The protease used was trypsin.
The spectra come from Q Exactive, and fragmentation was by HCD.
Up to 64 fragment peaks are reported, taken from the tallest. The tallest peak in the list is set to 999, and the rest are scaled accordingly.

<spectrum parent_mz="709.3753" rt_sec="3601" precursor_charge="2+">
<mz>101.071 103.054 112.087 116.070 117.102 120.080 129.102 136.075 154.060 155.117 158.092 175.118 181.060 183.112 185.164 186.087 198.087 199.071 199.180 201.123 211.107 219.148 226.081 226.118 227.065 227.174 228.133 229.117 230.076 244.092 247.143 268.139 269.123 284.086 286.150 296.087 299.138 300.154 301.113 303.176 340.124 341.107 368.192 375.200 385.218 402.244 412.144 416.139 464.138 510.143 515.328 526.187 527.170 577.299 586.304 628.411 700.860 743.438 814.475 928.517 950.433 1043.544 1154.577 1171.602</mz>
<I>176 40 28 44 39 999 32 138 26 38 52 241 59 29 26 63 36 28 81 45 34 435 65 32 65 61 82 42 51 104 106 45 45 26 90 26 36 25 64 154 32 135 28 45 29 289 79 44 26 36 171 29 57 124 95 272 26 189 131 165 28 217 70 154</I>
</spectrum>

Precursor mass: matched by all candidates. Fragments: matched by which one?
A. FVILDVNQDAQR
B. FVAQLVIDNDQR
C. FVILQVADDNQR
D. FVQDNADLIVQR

Result: D, FVQDNADLIVQR.

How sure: confident, 99%
Annotated peaks: {"imm(F)": 120.08, "a2": 219.15, "y3": 402.24, "y5": 628.41, "y1": 175.12, "y9": 1043.54, "y6": 743.44, "imm(Q)": 101.07, "y4": 515.33, "y8": 928.52, "y10": 1171.60, "y2": 303.18, "y7": 814.48, "y10-H2O^2": 577.30, "b2": 247.14, "int. QD": 244.09, "y10^2": 586.30, "y2-NH3": 286.15, "int. VQ": 228.13, "int. LI-CO": 199.18, "y10-NH3": 1154.58, "int. DNA": 301.11, "int. NA": 186.09, "int. LI": 227.17, "y1-NH3": 158.09, "int. DN": 230.08, "int. DL-CO": 201.12, "b3": 375.20, "int. DNAD": 416.14, "int. DL": 229.12, "y3-NH3": 385.22, "imm(R-NH3)": 112.09, "precursor-NH3^2": 700.86, "int. ADL": 300.15}